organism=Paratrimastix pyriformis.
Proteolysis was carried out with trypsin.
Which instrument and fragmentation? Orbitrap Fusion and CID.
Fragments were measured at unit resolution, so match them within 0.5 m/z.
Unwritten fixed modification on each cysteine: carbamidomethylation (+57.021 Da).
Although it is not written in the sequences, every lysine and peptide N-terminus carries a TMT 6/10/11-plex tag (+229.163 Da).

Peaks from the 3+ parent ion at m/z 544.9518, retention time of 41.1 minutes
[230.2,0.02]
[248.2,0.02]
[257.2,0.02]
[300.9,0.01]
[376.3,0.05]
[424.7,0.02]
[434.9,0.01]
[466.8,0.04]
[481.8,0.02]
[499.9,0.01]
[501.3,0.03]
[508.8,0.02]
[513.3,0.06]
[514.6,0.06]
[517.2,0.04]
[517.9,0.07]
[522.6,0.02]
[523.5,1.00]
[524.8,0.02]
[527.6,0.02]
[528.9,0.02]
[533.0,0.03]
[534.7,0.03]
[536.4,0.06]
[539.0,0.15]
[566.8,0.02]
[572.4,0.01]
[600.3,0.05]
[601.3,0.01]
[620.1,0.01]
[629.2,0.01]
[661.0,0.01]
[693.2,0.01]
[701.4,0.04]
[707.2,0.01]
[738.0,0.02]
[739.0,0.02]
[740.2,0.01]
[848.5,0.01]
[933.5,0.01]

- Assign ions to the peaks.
  376.3 is y1 | 513.3 is y2 | 257.2 is y2²⁺ | 600.3 is y3 | 466.8 is y6²⁺ | 501.3 is b3 | 701.4 is b5 | 517.2 is b8²⁺ | 539.0 is precursor-H2O³⁺ | 601.3 is y3 isotope

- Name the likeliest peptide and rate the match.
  {"GVDAEM(ox)NASHK": "99%"}

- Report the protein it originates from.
  Exosome complex uclease (PAPYR_3478, A0ABQ8UMN3), residues 82 to 92.

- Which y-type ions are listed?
  y1, y2, y3 and y6.

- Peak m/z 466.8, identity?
  m/z 466.8 = y6²⁺; the last 6 residues (MNASHK), charge 2+.